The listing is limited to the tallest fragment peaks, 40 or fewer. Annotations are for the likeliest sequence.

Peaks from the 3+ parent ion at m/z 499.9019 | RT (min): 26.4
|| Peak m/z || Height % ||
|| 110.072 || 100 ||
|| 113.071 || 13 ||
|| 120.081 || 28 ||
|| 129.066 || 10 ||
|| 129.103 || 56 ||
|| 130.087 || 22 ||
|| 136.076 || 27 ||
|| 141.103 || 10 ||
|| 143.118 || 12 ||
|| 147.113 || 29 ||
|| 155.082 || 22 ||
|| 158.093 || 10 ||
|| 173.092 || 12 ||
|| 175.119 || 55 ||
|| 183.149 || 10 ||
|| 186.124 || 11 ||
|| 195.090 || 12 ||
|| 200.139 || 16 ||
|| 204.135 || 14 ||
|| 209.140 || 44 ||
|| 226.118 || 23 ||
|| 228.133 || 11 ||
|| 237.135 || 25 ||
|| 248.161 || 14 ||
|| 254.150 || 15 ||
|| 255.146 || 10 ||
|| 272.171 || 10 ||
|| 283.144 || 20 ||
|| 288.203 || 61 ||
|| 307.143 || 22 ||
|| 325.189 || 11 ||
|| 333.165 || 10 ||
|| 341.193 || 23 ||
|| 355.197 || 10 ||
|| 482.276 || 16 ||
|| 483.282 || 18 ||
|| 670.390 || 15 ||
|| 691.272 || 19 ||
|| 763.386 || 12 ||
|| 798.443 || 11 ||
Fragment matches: y1 +K = 147.113, y2 +C(+57.02) = 307.143, b6 = 670.390, b8 +AG = 798.443, y1-H2O = 129.103, y1-NH3 = 130.087
Peptide call: LRELTGAGMM(+15.99)DC(+57.02)K
Assignment confidence: 45%
Lower-ranked matches: LRELTGAGM(+15.99)MDC(+57.02)K (45%)
Localization is not certain.
Protein: Elongation factor Ts (tsf, A0ABY6ICE8) | Measured neutral mass: 1496.684 Da

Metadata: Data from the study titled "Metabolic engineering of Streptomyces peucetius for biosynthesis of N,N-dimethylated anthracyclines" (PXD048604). The biological material was derived from Streptomyces peucetius subsp. caesius. The protease here was trypsin. Instrument: Q Exactive HF, HCD.